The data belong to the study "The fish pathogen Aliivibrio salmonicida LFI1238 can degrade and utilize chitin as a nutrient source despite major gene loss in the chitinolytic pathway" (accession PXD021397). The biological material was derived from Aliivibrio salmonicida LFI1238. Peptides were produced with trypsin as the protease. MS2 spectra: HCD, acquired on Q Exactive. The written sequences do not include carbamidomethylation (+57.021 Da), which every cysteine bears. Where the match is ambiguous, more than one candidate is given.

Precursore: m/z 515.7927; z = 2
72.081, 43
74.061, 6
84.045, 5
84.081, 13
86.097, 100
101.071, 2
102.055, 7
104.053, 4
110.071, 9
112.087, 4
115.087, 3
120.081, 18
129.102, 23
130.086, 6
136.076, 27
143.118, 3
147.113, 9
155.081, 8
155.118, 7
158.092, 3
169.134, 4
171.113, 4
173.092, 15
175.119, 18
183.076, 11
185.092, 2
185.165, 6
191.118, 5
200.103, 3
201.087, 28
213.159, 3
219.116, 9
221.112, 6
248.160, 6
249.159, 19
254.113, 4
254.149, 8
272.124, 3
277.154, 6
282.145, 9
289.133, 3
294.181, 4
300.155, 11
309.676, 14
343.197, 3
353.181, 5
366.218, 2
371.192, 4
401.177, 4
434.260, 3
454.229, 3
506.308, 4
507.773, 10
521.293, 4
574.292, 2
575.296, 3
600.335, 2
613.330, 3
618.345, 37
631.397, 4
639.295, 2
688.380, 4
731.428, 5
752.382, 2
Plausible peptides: {"EAVLPSSVTK": 0.99}
Error: +0.2 ppm
Explained intensity: 64%
Bonds covered: 7 of 9
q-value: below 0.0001
From protein: Transketolase (tktA, B6ERE1)
Position in protein: 597-606
Observed mass: 1029.571 Da
Residues whose order the peaks leave open: E1-A2, S7-V8
Peak identities: V immonium = 72.081 | T immonium = 74.061 | E-H2O immonium = 84.045 | K-NH3 immonium = 84.081 | L/I immonium = 86.097 | a_1 = 102.055 | y_1-H2O = 129.102 | y_1-NH3 = 130.086 | internal AV-CO = 143.118 | y_1 = 147.113 | internal AV = 171.113 | a_2 = 173.092 | b_2-H2O = 183.076 | internal PS = 185.092 | internal VL-CO = 185.165 | b_2 = 201.087 | internal VL = 213.159 | y_2 = 248.160 | internal PSS-H2O = 254.113 | internal PSS = 272.124 | b_3-H2O = 282.145 | b_3 = 300.155 | y_6^2+ = 309.676 | y_7^2+ = 366.218 | internal PSSV = 371.192 | y_4 = 434.260 | y_5 = 521.293 | y_6-H2O = 600.335 | y_6 = 618.345 | y_7 = 731.428